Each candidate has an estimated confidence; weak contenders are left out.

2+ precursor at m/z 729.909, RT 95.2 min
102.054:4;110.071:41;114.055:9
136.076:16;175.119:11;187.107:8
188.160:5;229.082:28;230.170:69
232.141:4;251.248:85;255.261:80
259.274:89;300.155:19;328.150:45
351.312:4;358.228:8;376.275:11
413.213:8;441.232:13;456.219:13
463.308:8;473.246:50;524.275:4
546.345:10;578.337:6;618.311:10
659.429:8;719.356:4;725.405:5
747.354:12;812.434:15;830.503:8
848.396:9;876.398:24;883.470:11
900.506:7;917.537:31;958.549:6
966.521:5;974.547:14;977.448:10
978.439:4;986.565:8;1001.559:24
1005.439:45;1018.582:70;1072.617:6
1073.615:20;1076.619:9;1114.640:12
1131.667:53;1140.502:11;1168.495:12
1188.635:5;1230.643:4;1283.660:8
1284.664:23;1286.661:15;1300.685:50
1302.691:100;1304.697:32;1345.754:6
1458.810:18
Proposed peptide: [Acetyl]-ADVLTSK[TMT6plex]PGSGR
Confidence in the match: very high
Mods: acetylation on the N-terminus and a TMT 6/10/11-plex tag on K7; Elemental formula: C59[13C]4H108N17[15N]O21; Explained intensity: 38%; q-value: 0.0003; Protein: EF-hand domain-containing protein (MGAL_10B057495, A0A8B6G050); Species: Mytilus galloprovincialis
Annotation: y8 (1018.582), cleaved tag (230.170), y9 (1131.667), y5 (473.246), b3 (328.150), y7 (917.537), b2 (229.082), y8-17 (1001.559), a3 (300.155), precursor (1458.810), y5-17 (456.219), b4 (441.232), y9-17 (1114.640), y1 (175.119), internal-TSK[TMT6plex] (546.345), b1 (114.055), internal-LTSK[TMT6plex] (659.429), b7 (986.565), y6 (830.503), y7-17 (900.506), y11 (1345.754), b5-18 (524.275), y2 (232.141)
Looks chimeric with: [TMT6plex]-QMEEEEYHASFDSK[TMT6plex] (3+, m/z 730.01): y1 (376.275), y2 (463.308), y3 (578.337), b3 (618.311), y4 (725.405), b4 (747.354), y5 (812.434), b5 (876.398), y6 (883.470), b6 (1005.439), b7 (1168.495)

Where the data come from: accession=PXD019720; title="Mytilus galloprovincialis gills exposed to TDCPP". This one is from Mytilus galloprovincialis. Sample conditions: run type: fraction series; material: gills; mixed conditions: control, solvent control (acetone) and TDCPP 10 µg/L at 7 and 28 days; extract: high pH reversed-phase peptide fraction; fraction: fraction 4. The digest was prepared with trypsin. Spectra from LTQ Orbitrap Elite.